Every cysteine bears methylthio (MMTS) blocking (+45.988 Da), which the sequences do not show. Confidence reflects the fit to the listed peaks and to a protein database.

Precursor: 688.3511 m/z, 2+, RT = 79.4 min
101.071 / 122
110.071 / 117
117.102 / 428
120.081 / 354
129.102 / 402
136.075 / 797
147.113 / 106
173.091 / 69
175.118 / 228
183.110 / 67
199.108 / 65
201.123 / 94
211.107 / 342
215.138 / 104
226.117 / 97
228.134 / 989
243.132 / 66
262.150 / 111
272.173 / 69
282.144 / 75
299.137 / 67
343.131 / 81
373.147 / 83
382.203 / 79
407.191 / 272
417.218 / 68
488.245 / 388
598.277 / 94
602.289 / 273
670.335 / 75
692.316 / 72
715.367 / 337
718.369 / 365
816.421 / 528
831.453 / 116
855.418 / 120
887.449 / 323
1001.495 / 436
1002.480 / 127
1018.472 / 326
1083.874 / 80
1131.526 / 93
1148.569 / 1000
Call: VQFNATINPESR
Probability: 0.99
Mods: none | Chemical formula: C59H94N18O20 | Mass error: -1.1 ppm | Matched intensity: 56% | Cleavages seen: 9 of 11 | Protein match: Imitation switch two complex protein 1 (ITC1, P53125) | Stretches of unproven order: V1-Q2, P9-E10
Marked peaks: 175.12 is y1 +R | 262.15 is y2 +S | 488.25 is y4 +PE | 602.29 is y5 +N | 715.37 is y6 +I | 816.42 is y7 +T | 887.45 is y8 +A | 1001.50 is y9 +N | 1148.57 is y10 +F | 228.13 is b2 +VQ | 1131.53 is y10-NH3 | 211.11 is b2-NH3 | 173.09 is internal-AT | 215.14 is internal-TI | 101.07 is imm(Q) | 120.08 is imm(F)

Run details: The sample under study is from Saccharomyces cerevisiae. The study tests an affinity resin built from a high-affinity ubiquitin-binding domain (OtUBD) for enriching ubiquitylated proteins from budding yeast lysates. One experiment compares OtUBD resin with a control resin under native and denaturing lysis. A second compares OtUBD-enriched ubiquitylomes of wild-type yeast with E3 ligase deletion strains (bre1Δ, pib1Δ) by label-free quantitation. Sample conditions: material: whole cell lysate, affinity pulldown eluate; medium: YPD; time: mid-exponential phase. Digestion enzyme: trypsin. Instrument = Q Exactive.